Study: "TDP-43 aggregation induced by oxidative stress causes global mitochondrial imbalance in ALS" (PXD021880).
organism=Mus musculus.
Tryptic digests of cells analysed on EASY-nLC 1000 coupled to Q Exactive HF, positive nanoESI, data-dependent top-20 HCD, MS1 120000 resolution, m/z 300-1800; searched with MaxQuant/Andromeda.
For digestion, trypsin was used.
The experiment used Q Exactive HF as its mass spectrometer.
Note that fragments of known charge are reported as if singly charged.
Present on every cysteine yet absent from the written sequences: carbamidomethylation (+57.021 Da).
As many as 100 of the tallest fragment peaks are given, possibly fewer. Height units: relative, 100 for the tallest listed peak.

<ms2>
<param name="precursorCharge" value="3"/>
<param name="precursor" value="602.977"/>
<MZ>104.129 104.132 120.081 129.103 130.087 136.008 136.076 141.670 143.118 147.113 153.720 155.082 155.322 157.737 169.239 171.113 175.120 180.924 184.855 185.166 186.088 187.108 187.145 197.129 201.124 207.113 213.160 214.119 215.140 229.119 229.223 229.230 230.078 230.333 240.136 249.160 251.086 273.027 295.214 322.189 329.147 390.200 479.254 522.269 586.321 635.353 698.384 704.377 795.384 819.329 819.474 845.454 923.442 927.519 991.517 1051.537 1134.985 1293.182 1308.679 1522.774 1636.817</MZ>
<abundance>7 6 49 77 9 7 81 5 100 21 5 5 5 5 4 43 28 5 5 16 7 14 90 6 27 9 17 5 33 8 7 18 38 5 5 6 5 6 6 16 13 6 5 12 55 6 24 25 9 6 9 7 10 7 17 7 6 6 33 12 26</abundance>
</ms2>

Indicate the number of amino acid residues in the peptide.
16 residues long.

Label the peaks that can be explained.
143.12 = a2; 120.08 = immonium F; 171.11 = b2; 1308.68 = y11; 175.12 = y1; 1636.82 = y14; 704.38 = y12^2; 322.19 = y2; 329.15 = int(VND); 1522.77 = y13; 522.27 = y4; 923.44 = y7; 795.38 = y6; 1051.54 = y8; 635.35 = y5

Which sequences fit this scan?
{"AVNDVSGLKQCLAEFR": "very strong, 99%"}

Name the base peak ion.
That's a2 at m/z 143.118, in other words the first 2 residues (AV), charge 1+, minus CO.